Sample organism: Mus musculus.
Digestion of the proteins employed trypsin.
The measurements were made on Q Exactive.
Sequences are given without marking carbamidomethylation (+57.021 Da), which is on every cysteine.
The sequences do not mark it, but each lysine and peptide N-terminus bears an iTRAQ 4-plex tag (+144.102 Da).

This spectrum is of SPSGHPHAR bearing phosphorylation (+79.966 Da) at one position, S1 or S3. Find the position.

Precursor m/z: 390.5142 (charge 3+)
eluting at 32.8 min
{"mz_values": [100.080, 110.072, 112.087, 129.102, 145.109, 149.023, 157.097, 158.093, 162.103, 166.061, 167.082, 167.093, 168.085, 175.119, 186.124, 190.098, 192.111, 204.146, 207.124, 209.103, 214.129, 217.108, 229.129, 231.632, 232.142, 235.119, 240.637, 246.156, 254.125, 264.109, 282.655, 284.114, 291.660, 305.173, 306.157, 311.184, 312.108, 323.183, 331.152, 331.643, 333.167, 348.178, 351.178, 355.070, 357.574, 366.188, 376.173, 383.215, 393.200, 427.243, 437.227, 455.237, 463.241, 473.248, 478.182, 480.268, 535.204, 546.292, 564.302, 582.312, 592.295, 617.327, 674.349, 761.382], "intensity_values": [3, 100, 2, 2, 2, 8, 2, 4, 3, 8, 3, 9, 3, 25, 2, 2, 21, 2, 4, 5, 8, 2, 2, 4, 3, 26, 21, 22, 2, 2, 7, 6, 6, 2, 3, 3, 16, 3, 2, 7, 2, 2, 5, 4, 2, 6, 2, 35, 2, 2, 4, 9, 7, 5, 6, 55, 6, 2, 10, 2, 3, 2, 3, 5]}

With the modification at S1, the peptide reads S[Phospho]PSGHPHAR. S1, not S3, is consistent with b_1+ at 312.108 and y_7+ at 761.382.

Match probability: 99%
Interpreted peaks: imm(H) 110.072 | imm(R-NH3) 112.087 | tag ion 145.109 | y_1-NH3+ 158.093 | y_1+ 175.119 | y_3++ 192.111 | internal-HP-CO 207.124 | internal-HA 209.103 | y_2-NH3+ 229.129 | internal-HP 235.119 | y_4++ 240.637 | y_2+ 246.156 | a_1+ 284.114 | internal-PHA 306.157 | b_2-H3PO4+ 311.184 | b_1+ 312.108 | y_3-NH3+ 366.188 | y_3+ 383.215 | b_4-H3PO4+ 455.237 | y_4-NH3+ 463.241 | b_3-H2O+ 478.182 | y_4+ 480.268 | b_4-H2O+ 535.204 | b_5-H3PO4+ 592.295 | y_5+ 617.327 | y_6+ 674.349 | y_7+ 761.382